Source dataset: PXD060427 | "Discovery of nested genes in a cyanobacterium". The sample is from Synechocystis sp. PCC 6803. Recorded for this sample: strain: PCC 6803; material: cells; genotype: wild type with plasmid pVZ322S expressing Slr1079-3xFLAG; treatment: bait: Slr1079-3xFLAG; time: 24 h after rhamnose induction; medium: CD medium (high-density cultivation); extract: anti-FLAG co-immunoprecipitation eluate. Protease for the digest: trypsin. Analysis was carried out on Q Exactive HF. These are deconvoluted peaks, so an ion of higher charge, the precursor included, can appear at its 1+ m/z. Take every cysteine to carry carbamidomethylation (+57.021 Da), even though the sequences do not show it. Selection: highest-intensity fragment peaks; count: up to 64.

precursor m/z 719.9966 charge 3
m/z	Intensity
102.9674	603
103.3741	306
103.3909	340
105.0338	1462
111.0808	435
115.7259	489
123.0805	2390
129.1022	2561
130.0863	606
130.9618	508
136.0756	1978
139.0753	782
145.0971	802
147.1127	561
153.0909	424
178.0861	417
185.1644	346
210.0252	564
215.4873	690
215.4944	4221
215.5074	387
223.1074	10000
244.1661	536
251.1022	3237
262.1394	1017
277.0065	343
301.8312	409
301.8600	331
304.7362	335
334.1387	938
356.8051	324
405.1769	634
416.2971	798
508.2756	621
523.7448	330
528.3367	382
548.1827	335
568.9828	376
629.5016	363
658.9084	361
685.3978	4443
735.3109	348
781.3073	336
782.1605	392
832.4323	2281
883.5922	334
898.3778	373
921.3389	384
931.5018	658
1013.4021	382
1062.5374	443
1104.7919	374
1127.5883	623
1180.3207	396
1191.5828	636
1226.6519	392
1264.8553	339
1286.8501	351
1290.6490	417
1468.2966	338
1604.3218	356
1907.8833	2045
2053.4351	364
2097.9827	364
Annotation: y(1)-18 (129.10) | y(1)-17 (130.09) | Imm-Y (136.08) | y(1) (147.11) | a(2) (223.11) | b(2) (251.10) | b(3)-18 (334.14) | b(4)-18 (405.18) | y(3) (416.30) | y(6) (685.40) | y(7) (832.43) | y(8) (931.50) | y(9) (1062.54) | y(10)-64 (1127.59) | y(10) (1191.58) | y(11)-64 (1226.65) | y(11) (1290.65) | y(18) (1907.88)
First choice: SYTADDGSAVEMVM(ox)PGDRIK
Confidence: 90%
Chemical formula: C89H144N24O34S2; Error: -1.8 ppm; Bond coverage: 9 of 19; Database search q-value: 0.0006; Protein match: Elongation factor Tu (tuf, P74227); Taxon: Synechocystis sp.; Precursor neutral mass: 2156.968 Da